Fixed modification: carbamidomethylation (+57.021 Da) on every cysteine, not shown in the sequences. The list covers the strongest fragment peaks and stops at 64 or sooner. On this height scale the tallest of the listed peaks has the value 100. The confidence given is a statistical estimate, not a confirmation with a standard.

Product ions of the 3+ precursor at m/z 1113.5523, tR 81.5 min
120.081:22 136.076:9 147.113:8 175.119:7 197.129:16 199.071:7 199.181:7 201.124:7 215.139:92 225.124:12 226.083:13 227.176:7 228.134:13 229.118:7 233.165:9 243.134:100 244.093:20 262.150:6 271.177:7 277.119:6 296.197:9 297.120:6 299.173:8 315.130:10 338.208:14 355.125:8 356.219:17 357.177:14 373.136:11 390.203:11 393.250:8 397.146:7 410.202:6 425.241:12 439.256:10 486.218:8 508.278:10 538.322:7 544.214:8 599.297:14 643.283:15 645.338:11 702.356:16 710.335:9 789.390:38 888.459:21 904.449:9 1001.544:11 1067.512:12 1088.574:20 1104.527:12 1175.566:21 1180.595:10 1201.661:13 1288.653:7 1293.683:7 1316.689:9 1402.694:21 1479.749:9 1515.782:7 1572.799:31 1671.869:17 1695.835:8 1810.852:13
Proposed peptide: EIIENEAGGLLEFIDTDYDLSLVSGHDFVK (almost certain)
Modified residues: none
Chemical formula: C150H228N34O52
Error: +3.3 ppm
Intensity explained: 71%
Bonds covered: 16 of 29
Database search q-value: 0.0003
Protein match: Uncharacterized AAA domain-containing protein ycf46 (TDE_1329, Q73N27)
Measured neutral mass: 3337.635 Da
Residues the ladder does not order: E1-I2, E4-I14, T16-D17, F28-V29
Assignments: 120.081 immonium F, 136.076 immonium Y, 147.113 y1, 197.129 y3++, 199.181 internal-II-CO, 201.124 internal-LS, 215.139 a2, 225.124 b2-H2O, 226.083 internal-EN-H2O, 227.176 internal-II, 228.134 internal-GGL, 229.118 internal-ID, 243.134 b2, 244.093 internal-EN, 277.119 internal-EF, 297.120 internal-NEA-H2O, 299.173 internal-AGGL, 315.130 internal-NEA, 338.208 b3-H2O, 355.125 internal-ENE-H2O, 356.219 b3, 357.177 internal-IEN, 373.136 internal-ENE, 390.203 internal-LEF, 393.250 y3, 397.146 internal-SGHD, 486.218 internal-IENE, 508.278 y4, 645.338 y5, 702.356 y6, 710.335 b6-H2O, 789.390 y7, 888.459 y8, 1001.544 y9, 1088.574 y10, 1201.661 y11, 1316.689 y12, 1479.749 y13, 1695.835 y15, 1810.852 y16

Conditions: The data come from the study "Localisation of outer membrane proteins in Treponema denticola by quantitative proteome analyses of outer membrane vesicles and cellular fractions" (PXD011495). Derived from Treponema denticola ATCC 35405. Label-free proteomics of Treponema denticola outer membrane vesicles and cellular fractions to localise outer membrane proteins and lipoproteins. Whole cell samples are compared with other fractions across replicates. Recorded for this sample: strain: ATCC 35405. The proteins underwent trypsin digestion. Instrument: Q Exactive; fragmentation: HCD.